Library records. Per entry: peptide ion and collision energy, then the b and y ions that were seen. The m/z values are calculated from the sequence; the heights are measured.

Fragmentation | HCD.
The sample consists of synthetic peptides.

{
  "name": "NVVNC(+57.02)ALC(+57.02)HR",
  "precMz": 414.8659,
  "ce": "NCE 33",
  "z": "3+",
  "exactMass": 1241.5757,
  "mz_values": [175.119, 214.119, 236.608, 293.150, 312.178, 408.684, 465.705, 472.209, 585.293, 656.330, 816.360, 930.403, 931.412],
  "intensity_values": [881, 299, 48, 115, 380, 119, 121, 999, 664, 727, 517, 178, 99],
  "assignment": ["y1", "b2", "y3++", "y4++", "y2", "y6++", "y7++", "y3", "y4", "y5", "y6", "y7", "b8"]
}

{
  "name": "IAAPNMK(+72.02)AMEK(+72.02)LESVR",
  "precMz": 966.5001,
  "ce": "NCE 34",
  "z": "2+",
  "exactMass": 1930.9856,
  "mz_values": [175.119, 185.128, 274.187, 361.219, 490.262, 803.462, 838.921, 932.505, 1063.545, 1134.582, 1334.698, 1465.739, 1579.782, 1676.835],
  "intensity_values": [999, 139, 43, 130, 72, 122, 80, 104, 234, 522, 232, 125, 55, 81],
  "assignment": ["y1", "b2", "y2", "y3", "y4", "y6", "y13++", "y7", "y8", "y9", "y10", "y11", "y12", "y13"]
}

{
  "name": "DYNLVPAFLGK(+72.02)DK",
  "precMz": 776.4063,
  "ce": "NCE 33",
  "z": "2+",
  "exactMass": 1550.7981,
  "mz_values": [147.113, 262.140, 279.098, 393.140, 462.256, 474.263, 506.225, 519.277, 632.361, 779.430, 850.467, 947.520, 1046.588, 1405.700],
  "intensity_values": [266, 301, 205, 605, 846, 44, 239, 128, 108, 79, 33, 999, 179, 40],
  "assignment": ["y1", "y2", "b2", "b3", "y3", "y8++", "b4", "y4", "y5", "y6", "y7", "y8", "y9", "b12"]
}

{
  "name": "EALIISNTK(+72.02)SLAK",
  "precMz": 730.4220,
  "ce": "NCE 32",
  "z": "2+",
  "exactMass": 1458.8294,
  "mz_values": [147.113, 201.087, 218.150, 314.171, 417.240, 418.266, 427.255, 517.298, 565.309, 618.382, 657.369, 665.901, 833.473, 842.462, 920.505, 1033.589, 1146.673, 1259.757],
  "intensity_values": [401, 661, 50, 999, 21, 70, 339, 60, 81, 86, 38, 61, 116, 19, 543, 852, 195, 44],
  "assignment": ["y1", "b2", "y2", "b3", "y7++", "y4", "b4", "y9++", "b10++", "y5", "b12++", "y12++", "y7", "b8", "y8", "y9", "y10", "y11"]
}

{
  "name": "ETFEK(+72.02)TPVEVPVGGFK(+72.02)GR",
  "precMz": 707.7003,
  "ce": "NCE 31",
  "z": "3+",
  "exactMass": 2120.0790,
  "mz_values": [175.119, 231.098, 232.140, 290.166, 347.188, 378.166, 432.257, 445.248, 453.216, 494.782, 502.750, 507.209, 567.272, 616.806, 636.346, 657.364, 693.368, 792.436, 808.372, 872.467, 889.489, 905.425, 945.480, 988.557, 996.525, 1004.494, 1117.600, 1133.536, 1232.604, 1313.721, 1428.726],
  "intensity_values": [373, 61, 53, 26, 13, 18, 62, 492, 10, 2, 11, 23, 70, 30, 73, 2, 550, 190, 108, 15, 999, 21, 3, 45, 59, 80, 19, 46, 23, 5, 3],
  "assignment": ["y1", "b2", "y2", "y4++", "y6++", "b3", "y3", "y8++", "b7++", "y9++", "b8++", "b4", "b9++", "b10++", "y5", "y12++", "y6", "y7", "b6", "y15++", "y8", "b7", "b16++", "y9", "y17++", "b8", "y10", "b9", "b10", "y12", "b12"]
}

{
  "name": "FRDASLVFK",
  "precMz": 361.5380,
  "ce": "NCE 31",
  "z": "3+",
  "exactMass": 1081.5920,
  "mz_values": [147.113, 152.592, 197.128, 210.106, 245.624, 253.670, 289.140, 294.181, 393.250, 395.216, 419.204, 490.241, 506.334, 577.273, 593.366, 690.357, 789.425],
  "intensity_values": [999, 10, 133, 64, 33, 73, 99, 977, 845, 17, 334, 327, 339, 872, 158, 230, 23],
  "assignment": ["y1", "b2++", "y3++", "b3++", "b4++", "y4++", "b5++", "y2", "y3", "b7++", "b3", "b4", "y4", "b5", "y5", "b6", "b7"]
}

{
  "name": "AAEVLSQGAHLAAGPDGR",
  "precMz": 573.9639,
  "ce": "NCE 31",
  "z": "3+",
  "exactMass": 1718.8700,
  "mz_values": [143.081, 174.087, 175.119, 222.614, 232.140, 251.124, 272.124, 371.193, 444.220, 447.233, 482.746, 482.752, 501.242, 511.262, 572.279, 574.807, 575.292, 618.808, 643.316, 675.350, 724.884, 756.389, 756.400, 789.405, 893.459, 1021.517, 1077.569, 1149.576, 1236.608],
  "intensity_values": [999, 34, 667, 88, 562, 10, 928, 227, 92, 112, 82, 82, 237, 103, 332, 58, 111, 865, 547, 656, 462, 251, 251, 209, 11, 50, 8, 85, 17],
  "assignment": ["b2", "y3++", "y1", "y4++", "y2", "y5++", "b3", "b4", "y4", "y9++", "b10++", "y10++", "y5", "y11++", "y6", "b12++", "y12++", "y13++", "y7", "y14++", "y15++", "b8", "y8", "y16++", "y9", "y11", "b11", "y12", "y13"]
}